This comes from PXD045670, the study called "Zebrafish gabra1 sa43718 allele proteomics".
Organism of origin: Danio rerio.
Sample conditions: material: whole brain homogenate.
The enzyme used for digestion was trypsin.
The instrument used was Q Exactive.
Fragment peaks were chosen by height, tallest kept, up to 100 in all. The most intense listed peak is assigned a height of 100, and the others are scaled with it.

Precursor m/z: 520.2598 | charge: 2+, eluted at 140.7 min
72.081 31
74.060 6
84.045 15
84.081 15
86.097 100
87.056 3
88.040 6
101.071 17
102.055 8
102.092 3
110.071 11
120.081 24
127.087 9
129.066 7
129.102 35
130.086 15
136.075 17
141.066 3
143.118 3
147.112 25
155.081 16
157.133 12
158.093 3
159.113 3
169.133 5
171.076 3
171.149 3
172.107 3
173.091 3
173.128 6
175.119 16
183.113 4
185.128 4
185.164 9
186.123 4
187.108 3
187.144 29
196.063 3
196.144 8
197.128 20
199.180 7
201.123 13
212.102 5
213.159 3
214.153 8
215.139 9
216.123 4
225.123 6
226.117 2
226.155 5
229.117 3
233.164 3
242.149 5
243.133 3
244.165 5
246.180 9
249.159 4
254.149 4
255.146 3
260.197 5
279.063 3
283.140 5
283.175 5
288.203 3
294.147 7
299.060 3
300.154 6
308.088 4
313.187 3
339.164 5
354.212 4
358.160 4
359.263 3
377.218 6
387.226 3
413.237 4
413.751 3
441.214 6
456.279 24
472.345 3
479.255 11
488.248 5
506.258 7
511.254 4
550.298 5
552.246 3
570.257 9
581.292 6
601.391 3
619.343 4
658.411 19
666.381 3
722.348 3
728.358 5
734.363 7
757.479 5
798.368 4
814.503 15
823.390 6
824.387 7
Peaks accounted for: y1 +K at 147.112, y2 +M(ox) at 294.147, y3 +F at 441.214, y4 +E at 570.257, y6 +DI at 798.368, b2 +QL at 242.149, y1-18 at 129.102, y1-17 at 130.086, y3-64 at 377.218, y4-64 at 506.258, y4-18 at 552.246, y5-64 at 619.343, b2-17 at 225.123, b3-18 at 339.164, b5-18 at 581.292, b6-18 at 728.358, a1 at 101.071, a2 at 214.153, precursor-18^2 at 511.254, DIE internal at 358.160, imm(E-18) at 84.045, imm(K-17) at 84.081, imm(L/I) at 86.097, imm(D) at 88.040, imm(E) at 102.055, imm(F) at 120.081
Peptide matches: {"QLDIEFM(ox)K": "confident"}
Mods: oxidation on M7; Molecular formula: C46H74N10O15S; Mass error: -0.5 ppm; Share of listed intensity explained: 41%; Backbone bonds with an ion: 5 of 7; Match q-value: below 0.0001; Organism: Danio rerio; Order not fixed by the main ion series: Q1-L2, D3-I4
Probable second peptide in the scan: AGPGVGELIVK (2+), giving b2 at 129.066, b3 at 226.117, y2 at 246.180, b4 at 283.140, y3 at 359.263, y4 at 472.345, y5 at 601.391, y6 at 658.411, y7 at 757.479, y8 at 814.503